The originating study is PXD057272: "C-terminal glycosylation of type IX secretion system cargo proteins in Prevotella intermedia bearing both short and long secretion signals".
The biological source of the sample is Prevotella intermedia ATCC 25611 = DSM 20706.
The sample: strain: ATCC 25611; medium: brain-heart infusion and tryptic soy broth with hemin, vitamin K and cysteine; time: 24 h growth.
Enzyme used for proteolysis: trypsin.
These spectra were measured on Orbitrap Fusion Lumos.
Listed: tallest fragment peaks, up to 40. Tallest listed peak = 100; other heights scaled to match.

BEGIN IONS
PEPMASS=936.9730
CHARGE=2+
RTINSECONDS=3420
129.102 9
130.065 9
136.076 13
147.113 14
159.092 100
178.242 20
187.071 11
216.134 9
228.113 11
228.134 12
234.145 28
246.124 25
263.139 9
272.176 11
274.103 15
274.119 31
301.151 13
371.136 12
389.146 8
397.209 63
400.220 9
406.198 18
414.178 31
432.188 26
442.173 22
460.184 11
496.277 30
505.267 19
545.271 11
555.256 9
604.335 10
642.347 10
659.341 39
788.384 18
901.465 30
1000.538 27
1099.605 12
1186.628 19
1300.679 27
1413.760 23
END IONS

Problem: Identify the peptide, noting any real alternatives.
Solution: ADSWLNSVVLEYVYSK
How sure: high

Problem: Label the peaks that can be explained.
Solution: 129.102 is y1-H2O; 136.076 is imm(Y); 147.113 is y1; 159.092 is imm(W); 187.071 is b2; 216.134 is y2-H2O; 228.134 is LN internal; 234.145 is y2; 246.124 is SW-CO internal; 263.139 is YV internal; 274.103 is b3; 274.119 is SW internal; 301.151 is NSV internal; 371.136 is DSW-H2O internal; 389.146 is DSW internal; 397.209 is y3; 400.220 is NSVV internal; 406.198 is LEY internal; 432.188 is a4; 442.173 is b4-H2O; 460.184 is b4; 496.277 is y4; 505.267 is VLEY internal; 555.256 is b5-H2O; 659.341 is y5; 788.384 is y6; 901.465 is y7; 1000.538 is y8; 1099.605 is y9; 1186.628 is y10; 1300.679 is y11; 1413.760 is y12